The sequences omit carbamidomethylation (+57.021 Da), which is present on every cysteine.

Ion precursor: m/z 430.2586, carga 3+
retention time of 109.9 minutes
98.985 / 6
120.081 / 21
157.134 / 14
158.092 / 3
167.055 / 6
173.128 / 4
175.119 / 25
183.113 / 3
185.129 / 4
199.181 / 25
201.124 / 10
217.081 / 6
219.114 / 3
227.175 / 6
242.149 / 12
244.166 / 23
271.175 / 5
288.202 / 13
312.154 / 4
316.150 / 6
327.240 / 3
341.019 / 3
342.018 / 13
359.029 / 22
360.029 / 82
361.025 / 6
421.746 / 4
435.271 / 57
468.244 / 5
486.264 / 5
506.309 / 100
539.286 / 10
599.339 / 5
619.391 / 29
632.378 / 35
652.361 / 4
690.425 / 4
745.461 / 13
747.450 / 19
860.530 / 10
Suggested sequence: LSEVLGALAFLR, favoured, 75%; or LSEVIGALAFLR, outside chance, 20%
Leucine and isoleucine cannot be told apart here.
Fragment assignments for the leading candidate:
120.081: imm. F
157.134: internal-AL-CO
158.092: y(1)-NH3
173.128: a(2)
175.119: y(1)
183.113: b(2)-H2O
185.129: internal-AL
201.124: b(2)
217.081: internal-SE
219.114: internal-AF
242.149: internal-LGA
271.175: y(2)-NH3
288.202: y(2)
312.154: b(3)-H2O
316.150: internal-SEV
435.271: y(3)
506.309: y(4)
599.339: b(6)
619.391: y(5)
652.361: b(7)-H2O
690.425: y(6)
747.450: y(7)
860.530: y(8)

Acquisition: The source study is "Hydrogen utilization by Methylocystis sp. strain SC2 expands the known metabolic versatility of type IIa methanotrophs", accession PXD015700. The material is from Methylocystis hydrogenophila. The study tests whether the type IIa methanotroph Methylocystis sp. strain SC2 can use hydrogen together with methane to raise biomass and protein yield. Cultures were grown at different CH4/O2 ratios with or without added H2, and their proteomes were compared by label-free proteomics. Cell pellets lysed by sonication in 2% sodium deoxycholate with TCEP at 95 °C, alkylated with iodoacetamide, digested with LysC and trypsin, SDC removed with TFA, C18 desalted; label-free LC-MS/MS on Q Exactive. The sample: strain: SC2; material: cells. Protein cleavage by trypsin. Instrument: Q Exactive.